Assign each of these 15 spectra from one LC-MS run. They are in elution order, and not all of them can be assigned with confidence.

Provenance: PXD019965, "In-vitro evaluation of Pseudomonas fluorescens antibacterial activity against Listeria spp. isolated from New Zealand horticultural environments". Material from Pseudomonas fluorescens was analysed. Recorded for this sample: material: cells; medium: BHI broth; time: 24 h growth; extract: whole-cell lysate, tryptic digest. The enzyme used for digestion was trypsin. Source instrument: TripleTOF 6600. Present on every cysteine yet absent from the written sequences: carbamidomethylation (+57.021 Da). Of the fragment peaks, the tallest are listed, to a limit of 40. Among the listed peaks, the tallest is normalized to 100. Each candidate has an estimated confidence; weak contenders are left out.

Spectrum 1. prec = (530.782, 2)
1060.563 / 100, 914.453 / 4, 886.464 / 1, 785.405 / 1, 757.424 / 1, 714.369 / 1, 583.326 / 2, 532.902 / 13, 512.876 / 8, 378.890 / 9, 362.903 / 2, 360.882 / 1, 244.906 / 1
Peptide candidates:
  IRNAQMAEK - 0.90
Identified fragments:
1060.563 / 100 = prec, 914.453 / 4 = b(8), 886.464 / 1 = n/a, 785.405 / 1 = b(7), 757.424 / 1 = n/a, 714.369 / 1 = b(6), 583.326 / 2 = b(5), 532.902 / 13 = n/a, 512.876 / 8 = n/a, 378.890 / 9 = n/a, 362.903 / 2 = n/a, 360.882 / 1 = n/a, 244.906 / 1 = n/a

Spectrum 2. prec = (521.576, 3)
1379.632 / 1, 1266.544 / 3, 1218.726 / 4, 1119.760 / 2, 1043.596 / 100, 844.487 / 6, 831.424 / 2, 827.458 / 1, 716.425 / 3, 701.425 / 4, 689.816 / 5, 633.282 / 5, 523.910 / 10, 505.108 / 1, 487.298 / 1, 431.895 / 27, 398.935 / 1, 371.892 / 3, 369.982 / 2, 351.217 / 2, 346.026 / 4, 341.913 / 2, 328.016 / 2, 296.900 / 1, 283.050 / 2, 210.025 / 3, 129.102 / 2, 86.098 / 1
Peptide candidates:
  SPICGNSICQDRR - 0.60
Identified fragments:
1379.632 / 1 = n/a, 1266.544 / 3 = n/a, 1218.726 / 4 = n/a, 1119.760 / 2 = n/a, 1043.596 / 100 = n/a, 844.487 / 6 = n/a, 831.424 / 2 = n/a, 827.458 / 1 = n/a, 716.425 / 3 = n/a, 701.425 / 4 = n/a, 689.816 / 5 = y(11)^2, 633.282 / 5 = y(10)^2, 523.910 / 10 = n/a, 505.108 / 1 = n/a, 487.298 / 1 = n/a, 431.895 / 27 = n/a, 398.935 / 1 = n/a, 371.892 / 3 = n/a, 369.982 / 2 = n/a, 351.217 / 2 = n/a, 346.026 / 4 = n/a, 341.913 / 2 = n/a, 328.016 / 2 = n/a, 296.900 / 1 = n/a, 283.050 / 2 = n/a, 210.025 / 3 = n/a, 129.102 / 2 = n/a, 86.098 / 1 = L/I immonium

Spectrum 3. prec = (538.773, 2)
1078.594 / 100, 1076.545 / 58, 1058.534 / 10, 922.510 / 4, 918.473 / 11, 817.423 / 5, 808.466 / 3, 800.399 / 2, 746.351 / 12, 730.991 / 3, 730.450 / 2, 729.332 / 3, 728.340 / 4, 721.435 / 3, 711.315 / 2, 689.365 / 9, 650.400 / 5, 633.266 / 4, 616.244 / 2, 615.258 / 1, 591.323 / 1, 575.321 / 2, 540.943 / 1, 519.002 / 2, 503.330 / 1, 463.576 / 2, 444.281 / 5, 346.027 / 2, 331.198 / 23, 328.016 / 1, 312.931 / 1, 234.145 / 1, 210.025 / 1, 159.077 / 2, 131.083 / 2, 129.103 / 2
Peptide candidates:
  SATQNMIPSK - 0.99
Identified fragments:
1078.594 / 100 = n/a, 1076.545 / 58 = prec, 1058.534 / 10 = n/a, 922.510 / 4 = n/a, 918.473 / 11 = y(8), 817.423 / 5 = y(7), 808.466 / 3 = n/a, 800.399 / 2 = y(7)-NH3, 746.351 / 12 = b(7), 730.991 / 3 = n/a, 730.450 / 2 = n/a, 729.332 / 3 = n/a, 728.340 / 4 = b(7)-H2O, 721.435 / 3 = n/a, 711.315 / 2 = n/a, 689.365 / 9 = y(6), 650.400 / 5 = n/a, 633.266 / 4 = b(6), 616.244 / 2 = b(6)-NH3, 615.258 / 1 = b(6)-H2O, 591.323 / 1 = n/a, 575.321 / 2 = y(5), 540.943 / 1 = n/a, 519.002 / 2 = n/a, 503.330 / 1 = n/a, 463.576 / 2 = n/a, 444.281 / 5 = y(4), 346.027 / 2 = n/a, 331.198 / 23 = y(3), 328.016 / 1 = n/a, 312.931 / 1 = n/a, 234.145 / 1 = y(2), 210.025 / 1 = n/a, 159.077 / 2 = b(2), 131.083 / 2 = a(2), 129.103 / 2 = y(1)-H2O

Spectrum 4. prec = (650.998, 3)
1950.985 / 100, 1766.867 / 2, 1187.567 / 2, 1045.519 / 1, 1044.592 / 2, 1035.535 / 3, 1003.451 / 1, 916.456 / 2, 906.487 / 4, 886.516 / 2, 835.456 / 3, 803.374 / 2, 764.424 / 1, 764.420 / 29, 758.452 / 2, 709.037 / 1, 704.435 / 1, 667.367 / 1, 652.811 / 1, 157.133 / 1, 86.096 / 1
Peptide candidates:
  AIESKCNIEAAPGIHGQR - 0.45
  ALESKCNIEAAPGIHGQR - 0.45
I/L variants: identical fragment masses.
Identified fragments under the best match:
1950.985 / 100 = prec, 1766.867 / 2 = y(16), 1187.567 / 2 = b(11), 1045.519 / 1 = n/a, 1044.592 / 2 = n/a, 1035.535 / 3 = y(10), 1003.451 / 1 = n/a, 916.456 / 2 = b(8), 906.487 / 4 = y(9), 886.516 / 2 = n/a, 835.456 / 3 = y(8), 803.374 / 2 = b(7), 764.424 / 1 = n/a, 764.420 / 29 = y(7), 758.452 / 2 = n/a, 709.037 / 1 = n/a, 704.435 / 1 = n/a, 667.367 / 1 = y(6), 652.811 / 1 = n/a, 157.133 / 1 = a(2), 86.096 / 1 = L/I immonium

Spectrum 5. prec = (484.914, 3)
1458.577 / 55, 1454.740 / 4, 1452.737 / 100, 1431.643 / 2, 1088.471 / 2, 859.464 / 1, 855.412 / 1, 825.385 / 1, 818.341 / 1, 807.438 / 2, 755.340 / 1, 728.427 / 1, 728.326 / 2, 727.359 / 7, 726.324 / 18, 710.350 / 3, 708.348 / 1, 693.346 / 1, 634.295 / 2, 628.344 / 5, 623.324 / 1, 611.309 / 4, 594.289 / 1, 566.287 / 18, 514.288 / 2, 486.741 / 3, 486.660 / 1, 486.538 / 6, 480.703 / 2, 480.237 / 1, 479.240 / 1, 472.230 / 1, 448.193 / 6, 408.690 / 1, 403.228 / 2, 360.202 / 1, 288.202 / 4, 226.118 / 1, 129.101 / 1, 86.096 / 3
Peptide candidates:
  SNKLANVCYDIR - 0.90
Identified fragments:
1458.577 / 55 = n/a, 1454.740 / 4 = n/a, 1452.737 / 100 = n/a, 1431.643 / 2 = n/a, 1088.471 / 2 = n/a, 859.464 / 1 = n/a, 855.412 / 1 = n/a, 825.385 / 1 = y(6), 818.341 / 1 = n/a, 807.438 / 2 = n/a, 755.340 / 1 = n/a, 728.427 / 1 = n/a, 728.326 / 2 = n/a, 727.359 / 7 = n/a, 726.324 / 18 = y(5), 710.350 / 3 = n/a, 708.348 / 1 = n/a, 693.346 / 1 = n/a, 634.295 / 2 = n/a, 628.344 / 5 = b(6), 623.324 / 1 = n/a, 611.309 / 4 = b(6)-NH3, 594.289 / 1 = n/a, 566.287 / 18 = y(4), 514.288 / 2 = n/a, 486.741 / 3 = n/a, 486.660 / 1 = n/a, 486.538 / 6 = n/a, 480.703 / 2 = n/a, 480.237 / 1 = n/a, 479.240 / 1 = prec-NH3^3, 472.230 / 1 = n/a, 448.193 / 6 = n/a, 408.690 / 1 = n/a, 403.228 / 2 = y(3), 360.202 / 1 = n/a, 288.202 / 4 = y(2), 226.118 / 1 = n/a, 129.101 / 1 = n/a, 86.096 / 3 = L/I immonium

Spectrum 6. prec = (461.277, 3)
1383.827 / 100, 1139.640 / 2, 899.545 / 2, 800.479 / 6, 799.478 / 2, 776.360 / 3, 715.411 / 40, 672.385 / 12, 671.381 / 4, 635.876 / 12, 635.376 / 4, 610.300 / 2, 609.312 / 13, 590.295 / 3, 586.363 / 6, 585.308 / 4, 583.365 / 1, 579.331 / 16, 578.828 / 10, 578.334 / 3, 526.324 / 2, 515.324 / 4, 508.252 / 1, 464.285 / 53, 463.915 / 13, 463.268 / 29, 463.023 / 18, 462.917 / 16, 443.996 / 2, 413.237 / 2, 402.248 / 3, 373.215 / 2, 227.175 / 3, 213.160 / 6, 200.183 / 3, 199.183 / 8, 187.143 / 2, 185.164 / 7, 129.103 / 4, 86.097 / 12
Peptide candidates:
  LLEQVKGQLPTR - 0.90
Identified fragments:
1383.827 / 100 = n/a, 1139.640 / 2 = n/a, 899.545 / 2 = n/a, 800.479 / 6 = n/a, 799.478 / 2 = y(7), 776.360 / 3 = n/a, 715.411 / 40 = n/a, 672.385 / 12 = n/a, 671.381 / 4 = y(6), 635.876 / 12 = n/a, 635.376 / 4 = n/a, 610.300 / 2 = n/a, 609.312 / 13 = n/a, 590.295 / 3 = n/a, 586.363 / 6 = n/a, 585.308 / 4 = n/a, 583.365 / 1 = n/a, 579.331 / 16 = n/a, 578.828 / 10 = n/a, 578.334 / 3 = y(10)^2, 526.324 / 2 = n/a, 515.324 / 4 = n/a, 508.252 / 1 = n/a, 464.285 / 53 = n/a, 463.915 / 13 = n/a, 463.268 / 29 = n/a, 463.023 / 18 = n/a, 462.917 / 16 = n/a, 443.996 / 2 = n/a, 413.237 / 2 = n/a, 402.248 / 3 = n/a, 373.215 / 2 = y(3), 227.175 / 3 = b(2), 213.160 / 6 = n/a, 200.183 / 3 = n/a, 199.183 / 8 = a(2), 187.143 / 2 = n/a, 185.164 / 7 = n/a, 129.103 / 4 = n/a, 86.097 / 12 = L/I immonium

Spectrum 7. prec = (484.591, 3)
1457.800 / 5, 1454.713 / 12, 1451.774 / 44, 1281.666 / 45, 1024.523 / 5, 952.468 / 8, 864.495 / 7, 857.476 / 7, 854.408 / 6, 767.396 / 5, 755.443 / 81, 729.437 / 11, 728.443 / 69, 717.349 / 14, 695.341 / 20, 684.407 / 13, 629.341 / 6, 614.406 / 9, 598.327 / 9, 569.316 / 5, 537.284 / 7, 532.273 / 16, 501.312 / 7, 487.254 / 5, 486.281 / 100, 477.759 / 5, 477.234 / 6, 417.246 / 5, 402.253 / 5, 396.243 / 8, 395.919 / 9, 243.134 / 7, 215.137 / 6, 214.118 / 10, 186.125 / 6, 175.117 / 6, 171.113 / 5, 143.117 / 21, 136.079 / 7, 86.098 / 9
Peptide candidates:
  GISAVGLHGDLEQR - 0.90
Identified fragments:
1457.800 / 5 = n/a, 1454.713 / 12 = n/a, 1451.774 / 44 = n/a, 1281.666 / 45 = y(12), 1024.523 / 5 = y(9), 952.468 / 8 = n/a, 864.495 / 7 = n/a, 857.476 / 7 = n/a, 854.408 / 6 = y(7), 767.396 / 5 = n/a, 755.443 / 81 = n/a, 729.437 / 11 = n/a, 728.443 / 69 = n/a, 717.349 / 14 = y(6), 695.341 / 20 = n/a, 684.407 / 13 = n/a, 629.341 / 6 = n/a, 614.406 / 9 = n/a, 598.327 / 9 = n/a, 569.316 / 5 = n/a, 537.284 / 7 = n/a, 532.273 / 16 = n/a, 501.312 / 7 = n/a, 487.254 / 5 = n/a, 486.281 / 100 = n/a, 477.759 / 5 = n/a, 477.234 / 6 = n/a, 417.246 / 5 = n/a, 402.253 / 5 = n/a, 396.243 / 8 = n/a, 395.919 / 9 = n/a, 243.134 / 7 = n/a, 215.137 / 6 = n/a, 214.118 / 10 = n/a, 186.125 / 6 = n/a, 175.117 / 6 = y(1), 171.113 / 5 = b(2), 143.117 / 21 = a(2), 136.079 / 7 = n/a, 86.098 / 9 = L/I immonium

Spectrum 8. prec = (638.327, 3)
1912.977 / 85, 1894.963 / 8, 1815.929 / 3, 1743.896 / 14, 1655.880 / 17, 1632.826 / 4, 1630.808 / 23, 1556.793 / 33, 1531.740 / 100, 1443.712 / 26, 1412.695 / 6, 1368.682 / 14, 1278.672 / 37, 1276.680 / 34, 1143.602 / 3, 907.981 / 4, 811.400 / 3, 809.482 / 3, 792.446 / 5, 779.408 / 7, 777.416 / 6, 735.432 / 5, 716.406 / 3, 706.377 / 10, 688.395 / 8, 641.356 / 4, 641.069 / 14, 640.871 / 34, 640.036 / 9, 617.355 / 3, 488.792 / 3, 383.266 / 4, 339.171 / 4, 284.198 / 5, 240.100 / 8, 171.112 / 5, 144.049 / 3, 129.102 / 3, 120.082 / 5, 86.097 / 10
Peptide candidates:
  EQVLDNAETYKTQVFK - 0.85
Identified fragments:
1912.977 / 85 = prec, 1894.963 / 8 = n/a, 1815.929 / 3 = n/a, 1743.896 / 14 = n/a, 1655.880 / 17 = y(14), 1632.826 / 4 = n/a, 1630.808 / 23 = n/a, 1556.793 / 33 = y(13), 1531.740 / 100 = n/a, 1443.712 / 26 = y(12), 1412.695 / 6 = n/a, 1368.682 / 14 = n/a, 1278.672 / 37 = n/a, 1276.680 / 34 = n/a, 1143.602 / 3 = y(9), 907.981 / 4 = n/a, 811.400 / 3 = n/a, 809.482 / 3 = n/a, 792.446 / 5 = n/a, 779.408 / 7 = n/a, 777.416 / 6 = n/a, 735.432 / 5 = n/a, 716.406 / 3 = n/a, 706.377 / 10 = n/a, 688.395 / 8 = n/a, 641.356 / 4 = n/a, 641.069 / 14 = n/a, 640.871 / 34 = n/a, 640.036 / 9 = n/a, 617.355 / 3 = n/a, 488.792 / 3 = n/a, 383.266 / 4 = n/a, 339.171 / 4 = b(3)-H2O, 284.198 / 5 = n/a, 240.100 / 8 = b(2)-H2O, 171.112 / 5 = n/a, 144.049 / 3 = n/a, 129.102 / 3 = y(1)-H2O, 120.082 / 5 = F immonium, 86.097 / 10 = L/I immonium

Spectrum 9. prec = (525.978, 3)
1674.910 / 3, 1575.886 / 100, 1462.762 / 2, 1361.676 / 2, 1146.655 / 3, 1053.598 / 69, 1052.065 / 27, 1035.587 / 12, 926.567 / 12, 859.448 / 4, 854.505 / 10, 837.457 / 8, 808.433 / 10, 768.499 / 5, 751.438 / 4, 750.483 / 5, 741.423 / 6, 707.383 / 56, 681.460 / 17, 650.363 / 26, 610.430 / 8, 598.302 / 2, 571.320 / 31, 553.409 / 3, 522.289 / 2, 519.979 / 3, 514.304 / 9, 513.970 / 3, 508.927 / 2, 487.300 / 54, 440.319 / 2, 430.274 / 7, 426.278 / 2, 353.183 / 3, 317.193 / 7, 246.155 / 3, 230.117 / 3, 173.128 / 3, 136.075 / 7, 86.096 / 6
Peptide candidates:
  KVLVLGASTGYGLAAR - 0.99
Identified fragments:
1674.910 / 3 = n/a, 1575.886 / 100 = n/a, 1462.762 / 2 = n/a, 1361.676 / 2 = n/a, 1146.655 / 3 = b(12), 1053.598 / 69 = n/a, 1052.065 / 27 = n/a, 1035.587 / 12 = n/a, 926.567 / 12 = b(10), 859.448 / 4 = n/a, 854.505 / 10 = n/a, 837.457 / 8 = n/a, 808.433 / 10 = y(8), 768.499 / 5 = b(8), 751.438 / 4 = n/a, 750.483 / 5 = b(8)-H2O, 741.423 / 6 = n/a, 707.383 / 56 = y(7), 681.460 / 17 = b(7), 650.363 / 26 = y(6), 610.430 / 8 = b(6), 598.302 / 2 = n/a, 571.320 / 31 = n/a, 553.409 / 3 = b(5), 522.289 / 2 = n/a, 519.979 / 3 = prec-H2O^3, 514.304 / 9 = n/a, 513.970 / 3 = n/a, 508.927 / 2 = n/a, 487.300 / 54 = y(5), 440.319 / 2 = b(4), 430.274 / 7 = y(4), 426.278 / 2 = b(9)-H2O^2, 353.183 / 3 = n/a, 317.193 / 7 = y(3), 246.155 / 3 = y(2), 230.117 / 3 = n/a, 173.128 / 3 = n/a, 136.075 / 7 = Y immonium, 86.096 / 6 = L/I immonium

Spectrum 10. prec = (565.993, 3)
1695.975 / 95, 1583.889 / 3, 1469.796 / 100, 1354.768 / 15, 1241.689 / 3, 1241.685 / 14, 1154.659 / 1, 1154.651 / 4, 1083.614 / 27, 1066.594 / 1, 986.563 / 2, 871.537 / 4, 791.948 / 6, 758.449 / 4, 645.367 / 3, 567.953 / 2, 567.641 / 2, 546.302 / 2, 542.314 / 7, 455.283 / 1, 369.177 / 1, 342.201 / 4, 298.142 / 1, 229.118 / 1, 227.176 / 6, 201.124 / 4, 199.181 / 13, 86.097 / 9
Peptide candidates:
  LLDLSAPDIIVRNEK - 0.99
Identified fragments:
1695.975 / 95 = n/a, 1583.889 / 3 = n/a, 1469.796 / 100 = y(13), 1354.768 / 15 = y(12), 1241.689 / 3 = n/a, 1241.685 / 14 = y(11), 1154.659 / 1 = n/a, 1154.651 / 4 = y(10), 1083.614 / 27 = y(9), 1066.594 / 1 = y(9)-NH3, 986.563 / 2 = y(8), 871.537 / 4 = y(7), 791.948 / 6 = y(14)^2, 758.449 / 4 = y(6), 645.367 / 3 = y(5), 567.953 / 2 = n/a, 567.641 / 2 = n/a, 546.302 / 2 = y(4), 542.314 / 7 = b(5), 455.283 / 1 = b(4), 369.177 / 1 = n/a, 342.201 / 4 = b(3), 298.142 / 1 = n/a, 229.118 / 1 = int. LD, 227.176 / 6 = b(2), 201.124 / 4 = int. LS, 199.181 / 13 = a(2), 86.097 / 9 = L/I immonium

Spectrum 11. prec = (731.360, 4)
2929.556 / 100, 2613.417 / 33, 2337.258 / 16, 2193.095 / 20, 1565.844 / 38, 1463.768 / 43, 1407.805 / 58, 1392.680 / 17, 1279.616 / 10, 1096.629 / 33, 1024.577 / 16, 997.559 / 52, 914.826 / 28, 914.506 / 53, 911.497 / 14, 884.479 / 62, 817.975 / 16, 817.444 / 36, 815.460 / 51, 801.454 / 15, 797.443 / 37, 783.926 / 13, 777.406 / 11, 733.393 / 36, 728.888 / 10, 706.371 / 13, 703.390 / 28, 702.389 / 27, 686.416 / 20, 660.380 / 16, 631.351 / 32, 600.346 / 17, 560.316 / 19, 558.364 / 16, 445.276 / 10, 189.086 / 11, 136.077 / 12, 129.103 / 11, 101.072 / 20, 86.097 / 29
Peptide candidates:
  GVNYSISSACATSAHCIGTAVEQIQLGK - 0.60
Identified fragments:
2929.556 / 100 = n/a, 2613.417 / 33 = n/a, 2337.258 / 16 = n/a, 2193.095 / 20 = n/a, 1565.844 / 38 = n/a, 1463.768 / 43 = n/a, 1407.805 / 58 = n/a, 1392.680 / 17 = n/a, 1279.616 / 10 = n/a, 1096.629 / 33 = n/a, 1024.577 / 16 = n/a, 997.559 / 52 = n/a, 914.826 / 28 = n/a, 914.506 / 53 = n/a, 911.497 / 14 = n/a, 884.479 / 62 = n/a, 817.975 / 16 = n/a, 817.444 / 36 = n/a, 815.460 / 51 = y(7), 801.454 / 15 = n/a, 797.443 / 37 = y(7)-H2O, 783.926 / 13 = n/a, 777.406 / 11 = y(14)^2, 733.393 / 36 = n/a, 728.888 / 10 = n/a, 706.371 / 13 = n/a, 703.390 / 28 = n/a, 702.389 / 27 = n/a, 686.416 / 20 = y(6), 660.380 / 16 = n/a, 631.351 / 32 = n/a, 600.346 / 17 = n/a, 560.316 / 19 = n/a, 558.364 / 16 = y(5), 445.276 / 10 = y(4), 189.086 / 11 = n/a, 136.077 / 12 = Y immonium, 129.103 / 11 = a(2), 101.072 / 20 = Q immonium, 86.097 / 29 = L/I immonium

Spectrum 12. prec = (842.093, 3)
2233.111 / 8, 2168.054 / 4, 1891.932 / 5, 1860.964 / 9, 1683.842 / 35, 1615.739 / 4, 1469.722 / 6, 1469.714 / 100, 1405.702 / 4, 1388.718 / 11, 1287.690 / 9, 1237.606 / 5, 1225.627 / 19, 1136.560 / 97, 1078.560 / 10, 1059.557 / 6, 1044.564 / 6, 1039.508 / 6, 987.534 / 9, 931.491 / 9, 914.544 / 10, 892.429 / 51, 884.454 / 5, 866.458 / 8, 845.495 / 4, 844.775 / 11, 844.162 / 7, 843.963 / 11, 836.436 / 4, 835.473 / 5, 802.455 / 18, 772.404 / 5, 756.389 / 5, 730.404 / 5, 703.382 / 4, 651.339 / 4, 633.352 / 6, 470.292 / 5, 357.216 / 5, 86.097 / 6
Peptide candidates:
  GSLVLYGLQGGNQTPFPACAAFQK - 0.90
Identified fragments:
2233.111 / 8 = b(22)-NH3, 2168.054 / 4 = y(20), 1891.932 / 5 = y(18), 1860.964 / 9 = n/a, 1683.842 / 35 = n/a, 1615.739 / 4 = n/a, 1469.722 / 6 = n/a, 1469.714 / 100 = n/a, 1405.702 / 4 = n/a, 1388.718 / 11 = b(14), 1287.690 / 9 = b(13), 1237.606 / 5 = y(11), 1225.627 / 19 = y(23)-NH3^2, 1136.560 / 97 = y(10), 1078.560 / 10 = n/a, 1059.557 / 6 = n/a, 1044.564 / 6 = n/a, 1039.508 / 6 = y(9), 987.534 / 9 = n/a, 931.491 / 9 = n/a, 914.544 / 10 = n/a, 892.429 / 51 = y(8), 884.454 / 5 = n/a, 866.458 / 8 = n/a, 845.495 / 4 = n/a, 844.775 / 11 = n/a, 844.162 / 7 = n/a, 843.963 / 11 = n/a, 836.436 / 4 = n/a, 835.473 / 5 = n/a, 802.455 / 18 = n/a, 772.404 / 5 = n/a, 756.389 / 5 = n/a, 730.404 / 5 = n/a, 703.382 / 4 = n/a, 651.339 / 4 = n/a, 633.352 / 6 = b(6), 470.292 / 5 = b(5), 357.216 / 5 = b(4), 86.097 / 6 = L/I immonium

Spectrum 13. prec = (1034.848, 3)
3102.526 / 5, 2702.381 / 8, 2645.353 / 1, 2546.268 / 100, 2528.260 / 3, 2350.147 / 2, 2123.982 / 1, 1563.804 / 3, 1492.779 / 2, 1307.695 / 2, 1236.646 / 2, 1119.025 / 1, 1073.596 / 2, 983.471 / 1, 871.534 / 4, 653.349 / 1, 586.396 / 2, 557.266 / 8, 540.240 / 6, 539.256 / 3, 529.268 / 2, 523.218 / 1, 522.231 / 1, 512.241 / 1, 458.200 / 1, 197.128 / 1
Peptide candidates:
  ASNQGVPVILDDQSDAGQAYSDAVDRLLGK - 0.90
Identified fragments:
3102.526 / 5 = prec, 2702.381 / 8 = y(26), 2645.353 / 1 = y(25), 2546.268 / 100 = y(24), 2528.260 / 3 = y(24)-H2O, 2350.147 / 2 = y(22), 2123.982 / 1 = y(20), 1563.804 / 3 = y(15), 1492.779 / 2 = y(14), 1307.695 / 2 = y(12), 1236.646 / 2 = y(11), 1119.025 / 1 = y(21)^2, 1073.596 / 2 = y(10), 983.471 / 1 = n/a, 871.534 / 4 = y(8), 653.349 / 1 = int. PVILDD, 586.396 / 2 = y(5), 557.266 / 8 = b(6), 540.240 / 6 = b(6)-NH3, 539.256 / 3 = b(6)-H2O, 529.268 / 2 = a(6), 523.218 / 1 = n/a, 522.231 / 1 = n/a, 512.241 / 1 = n/a, 458.200 / 1 = b(5), 197.128 / 1 = int. VP

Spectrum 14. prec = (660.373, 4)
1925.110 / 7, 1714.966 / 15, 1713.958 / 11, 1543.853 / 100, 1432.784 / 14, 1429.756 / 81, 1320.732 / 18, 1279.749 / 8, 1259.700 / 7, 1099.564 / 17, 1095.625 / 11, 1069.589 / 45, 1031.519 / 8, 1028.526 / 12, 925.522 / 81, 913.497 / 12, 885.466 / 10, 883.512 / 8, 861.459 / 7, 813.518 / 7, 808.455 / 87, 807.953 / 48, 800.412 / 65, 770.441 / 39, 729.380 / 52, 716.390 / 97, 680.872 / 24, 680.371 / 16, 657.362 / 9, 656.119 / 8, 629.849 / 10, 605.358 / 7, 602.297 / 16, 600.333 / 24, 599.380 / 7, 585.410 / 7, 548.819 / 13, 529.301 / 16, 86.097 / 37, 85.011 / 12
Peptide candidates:
  KCDVVLPLVAIATPIEYTRNPLR - 0.90
Identified fragments:
1925.110 / 7 = n/a, 1714.966 / 15 = y(15) isotope, 1713.958 / 11 = y(15), 1543.853 / 100 = y(13), 1432.784 / 14 = n/a, 1429.756 / 81 = n/a, 1320.732 / 18 = n/a, 1279.749 / 8 = b(12), 1259.700 / 7 = n/a, 1099.564 / 17 = n/a, 1095.625 / 11 = b(10), 1069.589 / 45 = n/a, 1031.519 / 8 = y(8)-NH3, 1028.526 / 12 = n/a, 925.522 / 81 = b(8), 913.497 / 12 = n/a, 885.466 / 10 = n/a, 883.512 / 8 = n/a, 861.459 / 7 = n/a, 813.518 / 7 = n/a, 808.455 / 87 = y(14)^2 isotope, 807.953 / 48 = y(14)^2, 800.412 / 65 = n/a, 770.441 / 39 = n/a, 729.380 / 52 = n/a, 716.390 / 97 = n/a, 680.872 / 24 = y(11)^2 isotope, 680.371 / 16 = y(11)^2, 657.362 / 9 = n/a, 656.119 / 8 = prec-NH3^4, 629.849 / 10 = y(10)^2, 605.358 / 7 = n/a, 602.297 / 16 = b(5), 600.333 / 24 = n/a, 599.380 / 7 = n/a, 585.410 / 7 = n/a, 548.819 / 13 = n/a, 529.301 / 16 = n/a, 86.097 / 37 = L/I immonium, 85.011 / 12 = n/a

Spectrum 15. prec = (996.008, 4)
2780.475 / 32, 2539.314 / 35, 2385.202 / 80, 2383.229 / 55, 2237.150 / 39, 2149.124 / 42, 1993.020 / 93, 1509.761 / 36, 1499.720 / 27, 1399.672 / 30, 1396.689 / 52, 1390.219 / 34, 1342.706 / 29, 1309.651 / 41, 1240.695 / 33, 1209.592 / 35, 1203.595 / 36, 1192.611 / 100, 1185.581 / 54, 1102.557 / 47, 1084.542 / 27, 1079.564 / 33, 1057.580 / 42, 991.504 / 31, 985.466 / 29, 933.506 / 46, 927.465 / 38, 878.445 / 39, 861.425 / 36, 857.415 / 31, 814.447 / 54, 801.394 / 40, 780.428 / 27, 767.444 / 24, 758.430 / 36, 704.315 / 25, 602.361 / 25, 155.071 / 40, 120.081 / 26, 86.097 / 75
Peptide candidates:
  LSMAGLEVDSVTPAAGVFSGVVVGEVLSTEQHPDADKLR - 0.90
Identified fragments:
2780.475 / 32 = n/a, 2539.314 / 35 = y(24), 2385.202 / 80 = n/a, 2383.229 / 55 = y(22), 2237.150 / 39 = n/a, 2149.124 / 42 = y(20), 1993.020 / 93 = y(18), 1509.761 / 36 = y(13), 1499.720 / 27 = b(16), 1399.672 / 30 = n/a, 1396.689 / 52 = y(12), 1390.219 / 34 = n/a, 1342.706 / 29 = n/a, 1309.651 / 41 = y(11), 1240.695 / 33 = n/a, 1209.592 / 35 = n/a, 1203.595 / 36 = b(12), 1192.611 / 100 = n/a, 1185.581 / 54 = b(12)-H2O, 1102.557 / 47 = b(11), 1084.542 / 27 = b(11)-H2O, 1079.564 / 33 = y(9), 1057.580 / 42 = n/a, 991.504 / 31 = prec-H2O^4, 985.466 / 29 = b(10)-H2O, 933.506 / 46 = y(8)-H2O, 927.465 / 38 = n/a, 878.445 / 39 = n/a, 861.425 / 36 = n/a, 857.415 / 31 = n/a, 814.447 / 54 = y(7), 801.394 / 40 = n/a, 780.428 / 27 = n/a, 767.444 / 24 = n/a, 758.430 / 36 = n/a, 704.315 / 25 = n/a, 602.361 / 25 = y(5), 155.071 / 40 = n/a, 120.081 / 26 = F immonium, 86.097 / 75 = L/I immonium